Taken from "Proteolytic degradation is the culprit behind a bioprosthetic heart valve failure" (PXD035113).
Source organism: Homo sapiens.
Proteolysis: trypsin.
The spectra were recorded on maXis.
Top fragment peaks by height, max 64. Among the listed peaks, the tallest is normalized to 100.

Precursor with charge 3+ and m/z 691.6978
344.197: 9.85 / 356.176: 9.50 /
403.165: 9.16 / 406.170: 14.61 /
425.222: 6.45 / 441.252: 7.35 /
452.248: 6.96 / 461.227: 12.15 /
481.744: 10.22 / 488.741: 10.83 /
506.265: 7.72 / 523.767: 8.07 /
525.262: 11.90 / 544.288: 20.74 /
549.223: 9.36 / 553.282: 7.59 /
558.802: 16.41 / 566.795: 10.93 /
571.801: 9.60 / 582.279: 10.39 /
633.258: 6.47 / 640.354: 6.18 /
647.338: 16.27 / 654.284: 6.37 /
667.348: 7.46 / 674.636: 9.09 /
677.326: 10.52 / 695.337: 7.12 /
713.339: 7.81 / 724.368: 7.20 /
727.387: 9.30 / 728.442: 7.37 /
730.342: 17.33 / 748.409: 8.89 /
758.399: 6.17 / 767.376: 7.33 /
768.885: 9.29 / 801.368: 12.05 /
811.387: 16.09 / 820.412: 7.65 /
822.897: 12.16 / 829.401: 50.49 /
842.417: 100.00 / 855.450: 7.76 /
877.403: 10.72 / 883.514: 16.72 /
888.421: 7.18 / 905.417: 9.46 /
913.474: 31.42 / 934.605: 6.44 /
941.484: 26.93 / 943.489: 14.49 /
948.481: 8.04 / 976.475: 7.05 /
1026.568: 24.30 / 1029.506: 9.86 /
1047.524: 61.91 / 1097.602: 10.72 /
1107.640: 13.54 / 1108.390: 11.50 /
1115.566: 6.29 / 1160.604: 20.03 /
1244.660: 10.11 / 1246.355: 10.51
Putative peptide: ELDRDTVFALVN[Ammonia-loss]YIFFK
Confidence: unlikely, 35%
Other candidates: something unlisted [likely, 65%]
Precursor neutral mass: 2072.072 Da
Fragment annotation: y3 441.252; b8++ 488.741; b10-H2O++ 571.801; b6 730.342; b7-H2O 811.387; b7 829.401; y7 913.474; a8 948.481; b8 976.475; y8 1026.568; b9-H2O 1029.506; b9 1047.524; y9 1097.602; b10 1160.604; y10 1244.660